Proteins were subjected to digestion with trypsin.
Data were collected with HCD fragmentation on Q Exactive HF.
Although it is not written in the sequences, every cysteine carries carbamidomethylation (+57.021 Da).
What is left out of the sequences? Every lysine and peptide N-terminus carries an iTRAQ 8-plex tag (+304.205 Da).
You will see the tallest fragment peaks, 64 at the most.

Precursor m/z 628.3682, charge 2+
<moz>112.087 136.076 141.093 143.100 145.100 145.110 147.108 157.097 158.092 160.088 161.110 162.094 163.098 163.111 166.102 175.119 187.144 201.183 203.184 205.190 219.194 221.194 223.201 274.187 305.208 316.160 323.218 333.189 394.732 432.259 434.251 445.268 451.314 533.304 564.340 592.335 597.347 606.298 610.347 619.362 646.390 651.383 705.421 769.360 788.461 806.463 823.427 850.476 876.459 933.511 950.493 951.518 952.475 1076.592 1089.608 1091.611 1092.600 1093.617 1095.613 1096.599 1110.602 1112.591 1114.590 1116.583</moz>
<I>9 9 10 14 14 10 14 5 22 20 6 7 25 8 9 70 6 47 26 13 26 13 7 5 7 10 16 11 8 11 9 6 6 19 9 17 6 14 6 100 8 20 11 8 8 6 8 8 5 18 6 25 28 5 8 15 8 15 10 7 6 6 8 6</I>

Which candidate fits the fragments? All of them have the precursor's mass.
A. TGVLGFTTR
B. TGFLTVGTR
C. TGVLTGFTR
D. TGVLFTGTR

It's B: TGFLTVGTR. Matched ions (b and y): 2 for A, 7 for B, 2 for C and 3 for D.

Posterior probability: 0.99
Assignments:
- 619.36: parent-18^2
- 175.12: y1
- 158.09: y1-17
- 533.30: y5
- 592.34: b3-18
- 333.19: y3
- 705.42: b4-18
- 432.26: y4
- 316.16: y3-17
- 112.09: immonium R-17
- 646.39: y6
- 850.48: y8
- 445.27: b2-18
- 610.35: b3
- 806.46: b5-18